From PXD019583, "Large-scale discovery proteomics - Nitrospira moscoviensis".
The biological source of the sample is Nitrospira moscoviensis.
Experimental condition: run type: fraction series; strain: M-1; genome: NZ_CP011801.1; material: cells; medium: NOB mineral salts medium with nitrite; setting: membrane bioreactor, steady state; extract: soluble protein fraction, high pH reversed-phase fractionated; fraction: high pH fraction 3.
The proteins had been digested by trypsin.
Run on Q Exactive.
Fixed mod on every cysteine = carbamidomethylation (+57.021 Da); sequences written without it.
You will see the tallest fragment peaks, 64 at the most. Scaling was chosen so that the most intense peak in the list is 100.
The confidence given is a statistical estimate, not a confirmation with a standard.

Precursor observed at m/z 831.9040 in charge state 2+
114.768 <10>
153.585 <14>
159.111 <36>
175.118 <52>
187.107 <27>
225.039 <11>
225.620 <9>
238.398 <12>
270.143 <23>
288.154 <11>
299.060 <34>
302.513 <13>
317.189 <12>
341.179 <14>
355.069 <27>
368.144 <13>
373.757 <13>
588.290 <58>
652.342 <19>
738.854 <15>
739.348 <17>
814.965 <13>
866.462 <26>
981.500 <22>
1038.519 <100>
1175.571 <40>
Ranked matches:
1) SVTAEHGDTIYTAAAR 99%
Modified residues: none; Precursor mass error: -4.5 ppm; Explained intensity: 71%; Backbone bonds with an ion: 9 of 15; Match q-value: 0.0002; Observed mass: 1661.793 Da; Order not shown by the fragments: S1-V2, A4-E5, T9-I10, Y11-A13
What each peak is:
| m/z | ion |
|---|---|
| 159.11 | a2 |
| 175.12 | y1 |
| 187.11 | b2 |
| 270.14 | b3-H2O |
| 288.15 | b3 |
| 317.19 | y3 |
| 341.18 | b4-H2O |
| 588.29 | y11(2+) |
| 652.34 | y6 |
| 738.85 | y14(2+) |
| 866.46 | y8 |
| 981.50 | y9 |
| 1038.52 | y10 |
| 1175.57 | y11 |